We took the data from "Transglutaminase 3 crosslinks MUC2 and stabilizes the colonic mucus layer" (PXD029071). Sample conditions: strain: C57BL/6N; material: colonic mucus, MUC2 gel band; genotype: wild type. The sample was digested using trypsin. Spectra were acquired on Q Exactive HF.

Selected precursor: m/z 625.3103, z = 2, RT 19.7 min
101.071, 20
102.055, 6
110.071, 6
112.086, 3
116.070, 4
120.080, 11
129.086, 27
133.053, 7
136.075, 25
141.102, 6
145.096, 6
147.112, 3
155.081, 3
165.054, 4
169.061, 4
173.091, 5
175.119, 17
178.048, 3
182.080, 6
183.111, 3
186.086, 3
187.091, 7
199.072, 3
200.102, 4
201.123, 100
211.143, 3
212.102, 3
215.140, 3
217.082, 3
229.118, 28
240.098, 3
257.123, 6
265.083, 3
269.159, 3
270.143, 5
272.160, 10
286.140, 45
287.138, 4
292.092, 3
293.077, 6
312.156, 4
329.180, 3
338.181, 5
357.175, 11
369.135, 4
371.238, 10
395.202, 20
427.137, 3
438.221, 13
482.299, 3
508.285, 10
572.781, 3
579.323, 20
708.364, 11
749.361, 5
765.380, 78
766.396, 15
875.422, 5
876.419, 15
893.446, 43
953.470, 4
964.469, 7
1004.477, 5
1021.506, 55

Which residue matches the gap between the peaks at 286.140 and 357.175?
Observed difference: 71.035. Matching residue: alanine (A). Residue mass: 71.037.

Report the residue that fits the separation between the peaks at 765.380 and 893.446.
gap=128.066; residue=glutamine (Q); residue mass=128.059

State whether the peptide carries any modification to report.
No.

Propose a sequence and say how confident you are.
DIGAQGEALGYR (secure, 99%)

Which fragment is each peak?
101.071 [imm(Q)], 102.055 [imm(E)], 112.086 [imm(R-NH3)], 136.075 [imm(Y)], 175.119 [y1], 186.086 [internal-QG], 200.102 [internal-AQ], 201.123 [a2], 229.118 [b2], 257.123 [internal-GAQ], 286.140 [b3], 329.180 [a4], 338.181 [y2], 357.175 [b4], 395.202 [y3], 438.221 [y8-H2O++], 508.285 [y4], 579.323 [y5], 708.364 [y6], 765.380 [y7], 876.419 [y8-NH3], 893.446 [y8], 964.469 [y9], 1004.477 [y10-NH3], 1021.506 [y10]

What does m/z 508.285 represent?
The peak at m/z 508.285 is the ion y4, which here means the last 4 residues (LGYR), charge 1+.

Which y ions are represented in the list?
y1, y2, y3, y4, y5, y6, y7, y8, y9 and y10.